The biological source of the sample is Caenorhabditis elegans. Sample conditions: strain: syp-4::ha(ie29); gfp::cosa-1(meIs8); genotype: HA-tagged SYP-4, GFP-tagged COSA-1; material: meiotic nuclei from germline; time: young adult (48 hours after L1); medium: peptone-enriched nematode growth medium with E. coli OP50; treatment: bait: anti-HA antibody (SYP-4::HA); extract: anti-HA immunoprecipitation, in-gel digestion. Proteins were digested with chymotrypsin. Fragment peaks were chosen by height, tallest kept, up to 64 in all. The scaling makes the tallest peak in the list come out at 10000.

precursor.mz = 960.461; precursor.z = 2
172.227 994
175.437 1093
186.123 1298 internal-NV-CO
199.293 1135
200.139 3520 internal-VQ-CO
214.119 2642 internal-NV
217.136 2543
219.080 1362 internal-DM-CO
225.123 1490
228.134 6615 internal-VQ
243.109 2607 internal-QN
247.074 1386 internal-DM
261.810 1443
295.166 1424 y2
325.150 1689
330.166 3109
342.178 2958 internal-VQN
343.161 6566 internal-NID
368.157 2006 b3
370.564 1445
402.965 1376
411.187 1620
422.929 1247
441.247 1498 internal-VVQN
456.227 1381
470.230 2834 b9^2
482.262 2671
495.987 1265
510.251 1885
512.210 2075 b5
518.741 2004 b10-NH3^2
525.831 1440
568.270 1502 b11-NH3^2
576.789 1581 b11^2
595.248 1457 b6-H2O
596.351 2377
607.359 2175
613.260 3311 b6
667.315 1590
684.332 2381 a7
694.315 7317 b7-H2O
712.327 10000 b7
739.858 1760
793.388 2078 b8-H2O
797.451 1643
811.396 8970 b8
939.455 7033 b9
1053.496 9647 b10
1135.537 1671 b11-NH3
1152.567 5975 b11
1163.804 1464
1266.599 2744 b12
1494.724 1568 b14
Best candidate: TEHGSTVVQNVNIDMIY (confidence 0.99)
Modifications: none; Chemical formula: C82H130N22O29S; Theoretical neutral mass: 1918.9095 Da; Backbone bonds with an ion: 11 of 16; Observed mass: 1918.907 Da; Termini: one end was not made by the enzyme; Order not shown by the fragments: T1-H3, G4-S5, I13-D14, I16-Y17